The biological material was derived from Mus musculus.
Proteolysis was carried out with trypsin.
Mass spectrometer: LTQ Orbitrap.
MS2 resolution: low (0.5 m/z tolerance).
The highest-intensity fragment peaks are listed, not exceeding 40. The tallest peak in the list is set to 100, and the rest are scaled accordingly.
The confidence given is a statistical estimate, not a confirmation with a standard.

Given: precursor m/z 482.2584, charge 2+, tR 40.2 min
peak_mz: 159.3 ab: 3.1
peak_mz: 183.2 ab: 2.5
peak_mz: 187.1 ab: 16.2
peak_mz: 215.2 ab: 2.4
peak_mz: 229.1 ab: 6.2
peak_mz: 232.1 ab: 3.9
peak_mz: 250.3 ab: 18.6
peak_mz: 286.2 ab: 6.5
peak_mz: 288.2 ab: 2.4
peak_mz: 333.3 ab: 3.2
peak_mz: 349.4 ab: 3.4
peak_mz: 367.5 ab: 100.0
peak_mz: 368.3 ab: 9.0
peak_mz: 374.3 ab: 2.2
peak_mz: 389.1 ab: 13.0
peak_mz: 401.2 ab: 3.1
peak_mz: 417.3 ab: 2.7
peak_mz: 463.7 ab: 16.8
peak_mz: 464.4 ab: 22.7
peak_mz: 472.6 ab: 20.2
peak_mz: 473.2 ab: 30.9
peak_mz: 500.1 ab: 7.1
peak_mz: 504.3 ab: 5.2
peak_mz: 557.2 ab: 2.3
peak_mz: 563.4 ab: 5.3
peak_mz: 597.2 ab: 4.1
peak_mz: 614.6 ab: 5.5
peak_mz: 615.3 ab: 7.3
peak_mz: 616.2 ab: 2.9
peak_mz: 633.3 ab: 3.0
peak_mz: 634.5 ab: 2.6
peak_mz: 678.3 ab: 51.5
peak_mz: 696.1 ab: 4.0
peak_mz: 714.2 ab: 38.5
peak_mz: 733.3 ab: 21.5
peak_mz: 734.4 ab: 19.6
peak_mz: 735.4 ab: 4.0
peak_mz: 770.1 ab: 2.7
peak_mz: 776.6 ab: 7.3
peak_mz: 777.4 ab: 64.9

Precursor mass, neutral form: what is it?
Taking the proton mass 1.00728 off the m/z and then multiplying by 2 gives 962.502 Da.

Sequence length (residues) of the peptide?
Residues: 9.

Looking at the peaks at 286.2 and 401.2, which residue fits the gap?
A residue mass of 115.0, that of aspartate (D), matches the observed gap of 115.0.

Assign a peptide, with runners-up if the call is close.
VEGDVDVPK(+6) [0.99]

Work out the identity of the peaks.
[(229.1, "b2"), (232.1, "y2-H2O"), (250.3, "y2"), (286.2, "b3"), (349.4, "y3"), (401.2, "b4"), (464.4, "y4"), (473.2, "precursor-H2O²⁺"), (500.1, "b5"), (563.4, "y5"), (597.2, "b6-H2O"), (615.3, "b6"), (616.2, "b6 13C"), (678.3, "y6"), (714.2, "b7")]

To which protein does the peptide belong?
Gasdermin-A (Gsdma, Q9EST1), residues 89 to 97.

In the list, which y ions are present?
y2, y3, y4, y5 and y6.

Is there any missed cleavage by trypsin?
No missed cleavages.